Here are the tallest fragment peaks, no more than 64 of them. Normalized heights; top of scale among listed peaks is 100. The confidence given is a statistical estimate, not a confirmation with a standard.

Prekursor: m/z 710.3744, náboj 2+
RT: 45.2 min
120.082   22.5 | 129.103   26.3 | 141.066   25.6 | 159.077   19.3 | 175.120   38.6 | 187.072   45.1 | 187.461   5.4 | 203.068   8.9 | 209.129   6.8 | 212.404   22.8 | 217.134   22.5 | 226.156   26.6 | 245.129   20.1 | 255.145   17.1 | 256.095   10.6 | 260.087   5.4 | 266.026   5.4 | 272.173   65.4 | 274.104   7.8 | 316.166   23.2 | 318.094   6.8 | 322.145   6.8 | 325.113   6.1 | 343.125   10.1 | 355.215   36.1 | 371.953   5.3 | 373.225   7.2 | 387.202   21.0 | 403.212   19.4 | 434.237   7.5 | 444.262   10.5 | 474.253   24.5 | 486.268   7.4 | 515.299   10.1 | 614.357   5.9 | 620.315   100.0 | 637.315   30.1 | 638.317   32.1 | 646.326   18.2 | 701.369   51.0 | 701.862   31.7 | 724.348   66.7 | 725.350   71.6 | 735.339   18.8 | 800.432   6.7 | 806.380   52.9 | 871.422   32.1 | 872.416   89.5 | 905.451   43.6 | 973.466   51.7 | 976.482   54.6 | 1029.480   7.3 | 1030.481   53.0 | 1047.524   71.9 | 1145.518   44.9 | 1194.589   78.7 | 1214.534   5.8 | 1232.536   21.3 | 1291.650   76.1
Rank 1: KPFAAVADWGTTR (0.99)
Modifications: none | Calculated mass: 1418.7306 Da | Share of listed intensity explained: 57% | Protein: DgoK, 2-dehydro-3-deoxygalactonokinase (dgoK, Q579F6) | Neutral mass: 1418.734 Da
Identified fragments:
175.120	y1
434.237	y4
620.315	y5
735.339	y6
806.380	y7
905.451	y8
976.482	y9
1047.524	y10
1194.589	y11
1291.650	y12
646.326	y12++
226.156	b2
373.225	b3
444.262	b4
515.299	b5
800.432	b8
637.315	y12-H2O++
209.129	b2-NH3
355.215	b3-H2O
701.369	precursor-H2O++
701.862	precursor-NH3++
141.066	int GT-H2O
159.077	int GT
187.072	int AD
217.134	int PF-CO
245.129	int PF
316.166	int PFA
387.202	int PFAA
120.082	immonium F

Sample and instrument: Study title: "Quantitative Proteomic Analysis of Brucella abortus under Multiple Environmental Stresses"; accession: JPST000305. The sample comes from Brucella abortus. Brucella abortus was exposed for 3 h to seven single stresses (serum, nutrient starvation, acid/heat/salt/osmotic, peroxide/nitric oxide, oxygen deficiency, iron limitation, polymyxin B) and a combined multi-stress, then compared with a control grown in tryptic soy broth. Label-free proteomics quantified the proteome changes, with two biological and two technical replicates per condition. Conditions of this sample: strain: 104-M; material: cells. The proteins were cleaved with trypsin. Source instrument: Q Exactive.